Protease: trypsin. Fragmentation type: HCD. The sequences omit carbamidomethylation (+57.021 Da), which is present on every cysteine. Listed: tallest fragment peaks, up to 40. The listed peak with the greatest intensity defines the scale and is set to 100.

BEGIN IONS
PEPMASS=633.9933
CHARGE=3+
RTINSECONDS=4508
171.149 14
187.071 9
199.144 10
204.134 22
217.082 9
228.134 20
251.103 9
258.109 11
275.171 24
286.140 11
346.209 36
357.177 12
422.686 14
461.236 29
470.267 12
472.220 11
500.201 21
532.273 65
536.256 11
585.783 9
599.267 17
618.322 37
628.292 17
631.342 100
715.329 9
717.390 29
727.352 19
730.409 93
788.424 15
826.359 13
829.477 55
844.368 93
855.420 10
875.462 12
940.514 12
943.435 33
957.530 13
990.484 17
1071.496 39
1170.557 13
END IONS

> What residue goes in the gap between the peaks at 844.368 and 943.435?
The match is valine (V): gap 99.067, residue mass 99.068.

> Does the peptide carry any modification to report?
No, none.

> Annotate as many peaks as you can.
y2 +GK at 204.13, y3 +A at 275.17, y4 +A at 346.21, y5 +D at 461.24, y6 +A at 532.27, y7 +V at 631.34, y8 +V at 730.41, y9 +V at 829.48, y10 +Q at 957.53, b2 +SE at 217.08, b5²⁺ +KPE at 286.14, b7 +SG at 715.33, b8 +E at 844.37, b8²⁺ at 422.69, b9 +V at 943.44, b9²⁺ at 472.22, b10 +Q at 1071.50, b10²⁺ at 536.26, b11 +V at 1170.56, b11²⁺ at 585.78, y10-NH3 at 940.51, y10-H2O²⁺ at 470.27, b8-H2O at 826.36, int VV-CO at 171.15, int GE at 187.07, int VV at 199.14, int VQ at 228.13, int ADA at 258.11, int EVQ at 357.18, int PESGE at 500.20, int PESGEV at 599.27

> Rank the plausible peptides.
SEKPESGEVQVVVADAAGK (98%)
Further peaks fit a co-eluting peptide: YDDSAVSGIADR/2 at m/z 634.79, with y6 at 618.32, y7 at 717.39, y8 at 788.42, y9 at 875.46, y10 at 990.48